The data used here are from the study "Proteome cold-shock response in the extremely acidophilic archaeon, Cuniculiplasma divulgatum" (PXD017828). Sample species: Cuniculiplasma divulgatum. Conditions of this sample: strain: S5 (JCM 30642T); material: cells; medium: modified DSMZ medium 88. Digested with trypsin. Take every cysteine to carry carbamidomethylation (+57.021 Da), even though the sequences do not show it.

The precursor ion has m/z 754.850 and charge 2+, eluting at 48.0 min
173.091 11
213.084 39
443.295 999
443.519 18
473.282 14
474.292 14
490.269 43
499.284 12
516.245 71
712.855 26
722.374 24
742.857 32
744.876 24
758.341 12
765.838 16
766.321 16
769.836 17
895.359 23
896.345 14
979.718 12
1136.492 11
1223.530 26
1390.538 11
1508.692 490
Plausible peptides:
1. TAISQIEMEDSER | probable, 90%
Modified residues: none
Molecular formula: C60H101N17O26S
Calculated monoisotopic mass: 1507.6824 Da
Share of listed intensity explained: 28%
Bond coverage: 4 of 12
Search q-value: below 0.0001
Measured neutral mass: 1507.685 Da
Labelled peaks:
1508.69  prec
1223.53  y10
895.36  y7
1136.49  y9
173.09  b2